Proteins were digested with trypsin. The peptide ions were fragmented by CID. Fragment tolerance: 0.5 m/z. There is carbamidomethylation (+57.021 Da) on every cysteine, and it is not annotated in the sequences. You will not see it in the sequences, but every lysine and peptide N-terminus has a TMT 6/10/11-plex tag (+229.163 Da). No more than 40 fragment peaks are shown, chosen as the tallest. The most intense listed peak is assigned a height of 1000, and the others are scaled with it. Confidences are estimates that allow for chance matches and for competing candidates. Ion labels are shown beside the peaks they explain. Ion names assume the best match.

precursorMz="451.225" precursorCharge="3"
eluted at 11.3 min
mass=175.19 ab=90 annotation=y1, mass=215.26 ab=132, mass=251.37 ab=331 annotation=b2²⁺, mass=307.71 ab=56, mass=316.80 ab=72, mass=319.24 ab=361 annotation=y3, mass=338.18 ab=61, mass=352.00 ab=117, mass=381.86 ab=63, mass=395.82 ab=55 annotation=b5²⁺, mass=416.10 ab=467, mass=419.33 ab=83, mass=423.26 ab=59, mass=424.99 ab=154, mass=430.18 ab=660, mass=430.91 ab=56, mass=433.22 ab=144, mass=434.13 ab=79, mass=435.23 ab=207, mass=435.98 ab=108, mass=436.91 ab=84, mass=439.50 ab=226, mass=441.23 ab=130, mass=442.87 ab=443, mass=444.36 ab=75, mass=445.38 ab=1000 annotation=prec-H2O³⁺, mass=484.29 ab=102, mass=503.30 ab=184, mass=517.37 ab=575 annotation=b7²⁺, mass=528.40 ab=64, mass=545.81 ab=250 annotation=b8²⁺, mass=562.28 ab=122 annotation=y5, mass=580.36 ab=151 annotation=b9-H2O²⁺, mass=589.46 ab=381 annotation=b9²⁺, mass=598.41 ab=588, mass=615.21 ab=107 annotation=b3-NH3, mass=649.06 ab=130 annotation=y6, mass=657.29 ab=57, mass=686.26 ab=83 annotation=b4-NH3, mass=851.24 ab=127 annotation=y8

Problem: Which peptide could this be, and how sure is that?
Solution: RDMASNEGSR (99%)